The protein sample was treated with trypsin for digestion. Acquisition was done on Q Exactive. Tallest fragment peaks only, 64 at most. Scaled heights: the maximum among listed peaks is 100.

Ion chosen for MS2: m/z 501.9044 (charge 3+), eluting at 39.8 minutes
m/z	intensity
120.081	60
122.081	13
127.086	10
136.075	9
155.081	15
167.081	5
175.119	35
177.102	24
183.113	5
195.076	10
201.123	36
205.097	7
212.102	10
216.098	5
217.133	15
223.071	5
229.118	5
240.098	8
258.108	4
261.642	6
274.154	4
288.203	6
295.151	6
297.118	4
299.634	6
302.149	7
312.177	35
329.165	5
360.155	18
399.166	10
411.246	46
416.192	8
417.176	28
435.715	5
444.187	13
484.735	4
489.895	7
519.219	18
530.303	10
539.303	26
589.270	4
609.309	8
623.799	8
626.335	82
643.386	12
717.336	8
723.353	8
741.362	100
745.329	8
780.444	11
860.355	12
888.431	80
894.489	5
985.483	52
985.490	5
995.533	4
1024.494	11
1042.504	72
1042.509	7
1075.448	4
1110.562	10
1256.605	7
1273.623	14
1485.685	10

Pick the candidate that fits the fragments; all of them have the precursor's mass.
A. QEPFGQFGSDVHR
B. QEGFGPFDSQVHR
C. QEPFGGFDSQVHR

B (QEGFGPFDSQVHR). Looking at matched b and y ions, we get 5 for A, 12 for B and 9 for C.

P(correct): 99%
Identified fragments: y6 741.362; y5 626.335; y7 888.431; y9 1042.504; imm F 120.081; y8 985.483; y3 411.246; y2 312.177; y1 175.119; internal GPFD 417.176; y4 539.303; internal GF-CO 177.102; internal PFD 360.155; b5 519.219; internal GP 155.081; b4-H2O 444.187; b8-H2O 860.355; y9-H2O 1024.494; internal GP-CO 127.086; b7-H2O 745.329; y5-NH3 609.309; y6-H2O 723.353; y11(2+) 623.799; b2-H2O 240.098; internal FGP 302.149; internal GF 205.097; y4-NH3(2+) 261.642; y2-NH3 295.151; internal SQ 216.098; y7-H2O(2+) 435.715; b2 258.108; b10-H2O 1075.448; b3-H2O 297.118; y8-NH3(2+) 484.735